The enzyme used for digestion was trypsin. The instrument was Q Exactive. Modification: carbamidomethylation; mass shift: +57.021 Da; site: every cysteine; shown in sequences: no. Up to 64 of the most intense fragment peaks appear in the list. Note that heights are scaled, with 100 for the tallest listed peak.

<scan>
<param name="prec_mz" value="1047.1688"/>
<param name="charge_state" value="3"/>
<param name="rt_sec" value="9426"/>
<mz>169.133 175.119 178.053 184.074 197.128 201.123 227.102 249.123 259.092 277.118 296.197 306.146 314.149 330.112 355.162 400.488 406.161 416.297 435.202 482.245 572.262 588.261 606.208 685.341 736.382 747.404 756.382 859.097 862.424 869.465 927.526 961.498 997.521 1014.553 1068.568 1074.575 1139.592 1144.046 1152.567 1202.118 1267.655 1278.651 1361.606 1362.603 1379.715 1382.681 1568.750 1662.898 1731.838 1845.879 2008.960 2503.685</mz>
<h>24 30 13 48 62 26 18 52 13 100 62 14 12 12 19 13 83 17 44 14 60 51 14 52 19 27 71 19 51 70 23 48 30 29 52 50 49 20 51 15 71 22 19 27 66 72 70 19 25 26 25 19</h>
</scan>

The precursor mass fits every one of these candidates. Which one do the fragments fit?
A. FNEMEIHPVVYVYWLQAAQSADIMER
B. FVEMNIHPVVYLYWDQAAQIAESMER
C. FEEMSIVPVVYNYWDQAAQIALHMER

The answer is C.

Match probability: 0.99
Fragment assignments:
m/z 169.133: internal VP-CO
m/z 175.119: y1
m/z 197.128: internal VP
m/z 201.123: internal SI
m/z 249.123: a2
m/z 259.092: internal EE
m/z 277.118: b2
m/z 296.197: internal VPV
m/z 406.161: b3
m/z 435.202: y3
m/z 572.262: y4
m/z 685.341: y5
m/z 756.382: y6
m/z 869.465: y7
m/z 997.521: y8
m/z 1068.568: y9
m/z 1139.592: y10
m/z 1144.046: y19-NH3²⁺
m/z 1152.567: y19²⁺
m/z 1267.655: y11
m/z 1382.681: y12
m/z 1568.750: y13
m/z 1731.838: y14
m/z 1845.879: y15